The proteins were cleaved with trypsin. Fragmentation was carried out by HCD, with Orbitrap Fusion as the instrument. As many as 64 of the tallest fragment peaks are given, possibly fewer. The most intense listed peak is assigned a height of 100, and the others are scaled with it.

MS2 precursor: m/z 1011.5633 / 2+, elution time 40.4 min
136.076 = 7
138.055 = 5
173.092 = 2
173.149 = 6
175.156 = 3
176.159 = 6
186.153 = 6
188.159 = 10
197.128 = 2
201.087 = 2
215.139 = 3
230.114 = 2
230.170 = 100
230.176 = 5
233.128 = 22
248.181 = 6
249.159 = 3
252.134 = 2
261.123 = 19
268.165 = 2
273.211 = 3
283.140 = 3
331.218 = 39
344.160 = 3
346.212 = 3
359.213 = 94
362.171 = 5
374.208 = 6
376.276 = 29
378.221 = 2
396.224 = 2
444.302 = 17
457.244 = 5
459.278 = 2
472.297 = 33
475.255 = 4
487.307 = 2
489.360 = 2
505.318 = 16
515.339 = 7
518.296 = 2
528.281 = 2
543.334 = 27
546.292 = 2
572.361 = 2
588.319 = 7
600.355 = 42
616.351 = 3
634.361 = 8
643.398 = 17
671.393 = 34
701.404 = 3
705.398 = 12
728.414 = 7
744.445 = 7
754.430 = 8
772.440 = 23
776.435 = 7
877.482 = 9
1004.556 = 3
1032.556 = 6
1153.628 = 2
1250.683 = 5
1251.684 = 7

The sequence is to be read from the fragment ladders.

Neutral mass 2021.112 Da (precursor m/z 1011.5633, 2+).

For the y series, read from the C-terminus and start from water plus a proton (19.018):
y1 376.276: +357.258 = K(+229.16)
y2 505.318: +129.042 = E
y3 634.361: +129.043 = E
y4 705.398: +71.037 = A
y5 776.435: +71.037 = A
y6 877.482: +101.047 = T
y8 1153.628: +276.146 = a gap that may be L/I + Y (this step gives no order)
y9 1250.683: +97.055 = P
Taking the last y ion from MH+ leaves 771.44 = a gap that this step does not resolve

The b ladder begins at 1.007 (a proton) and is read from the N-terminus:
b1 359.213: +358.206 = E with the terminal +229.16
b2 472.297: +113.084 = L/I
b3 543.334: +71.037 = A
b4 600.355: +57.021 = G
b5 671.393: +71.038 = A
b6 772.440: +101.047 = T
b8 1032.556: +260.116 = a gap that may be L/I + M(+15.99), or P + Y (this step gives no order)

Joining the ladders at b 1032.556 and y 1153.628: 163.06 = Y
Joining the ladders at b 1032.556 and y 877.482: 113.09 = L/I

So the match is [+229.1629]-EIAGATPYITAAEEK[+229.1629], and its mass works out to 2021.109 Da. The ladders do not distinguish L from I.

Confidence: 99%
Fragment assignments:
m/z 136.076: Y immonium
m/z 173.092: AT internal
m/z 197.128: IT-H2O internal
m/z 201.087: AE internal
m/z 215.139: IT internal
m/z 230.114: GAT internal
m/z 230.170: whole tag
m/z 233.128: PY-CO internal
m/z 261.123: PY internal
m/z 331.218: a1
m/z 344.160: TPY-H2O internal
m/z 359.213: b1
m/z 362.171: TPY internal
m/z 374.208: PYI internal
m/z 376.276: y1
m/z 444.302: a2
m/z 472.297: b2
m/z 475.255: TPYI internal
m/z 487.307: y2-H2O
m/z 505.318: y2
m/z 515.339: a3
m/z 543.334: b3
m/z 546.292: PYITA internal
m/z 572.361: a4
m/z 600.355: b4
m/z 616.351: y3-H2O
m/z 634.361: y3
m/z 643.398: a5
m/z 671.393: b5
m/z 705.398: y4
m/z 744.445: a6
m/z 754.430: b6-H2O
m/z 772.440: b6
m/z 776.435: y5
m/z 877.482: y6
m/z 1004.556: a8
m/z 1032.556: b8
m/z 1153.628: y8
m/z 1250.683: y9
m/z 1251.684: y9 iso1